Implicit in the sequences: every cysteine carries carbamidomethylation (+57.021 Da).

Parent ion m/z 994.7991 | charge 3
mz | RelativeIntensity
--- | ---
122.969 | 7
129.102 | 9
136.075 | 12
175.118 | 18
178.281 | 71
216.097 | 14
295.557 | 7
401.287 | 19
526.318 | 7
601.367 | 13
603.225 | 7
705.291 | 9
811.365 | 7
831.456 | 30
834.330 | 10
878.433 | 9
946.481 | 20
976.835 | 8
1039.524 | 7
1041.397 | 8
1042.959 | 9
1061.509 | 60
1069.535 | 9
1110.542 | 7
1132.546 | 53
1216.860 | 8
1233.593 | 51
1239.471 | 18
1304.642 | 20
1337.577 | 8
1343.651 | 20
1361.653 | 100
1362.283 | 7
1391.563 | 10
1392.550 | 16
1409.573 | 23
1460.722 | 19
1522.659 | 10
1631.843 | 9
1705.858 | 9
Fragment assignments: 175.12 (y1 +R), 401.29 (y3 +LI), 601.37 (y5 +AE), 831.46 (y7 +TE), 946.48 (y8 +D), 1061.51 (y9 +D), 1132.55 (y10 +A), 1233.59 (y11 +T), 1304.64 (y12 +A), 1361.65 (y13 +G), 1460.72 (y14 +V), 216.10 (b2 +NT), 1239.47 (b11), 1409.57 (b13 +LG), 1522.66 (b14 +L), 1343.65 (y13-H2O), 603.23 (b6-NH3), 834.33 (b8-H2O), 1391.56 (b13-H2O), 1392.55 (b13-NH3)
Ranking:
- NTSSETTMEEELGLVGATADDTEAELIR, 0.99
Precursor mass error: +3.2 ppm
From protein: Condensin complex subunit 1 (NCAPD2, Q15021)
Position in protein: 970-997
Residues whose order the peaks leave open: N1-T2, S3-E11, L12-G13, T22-E23, A24-E25

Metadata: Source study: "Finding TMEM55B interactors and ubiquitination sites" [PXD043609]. The analysed material came from Homo sapiens. Conditions of this sample: strain: U2OS; material: cells; genotype: overexpression of TMEM55B-GFP; extract: GFP immunoprecipitation, gel bands. Enzyme used for proteolysis: trypsin. MS instrument: Orbitrap Fusion Lumos | fragmentation: HCD.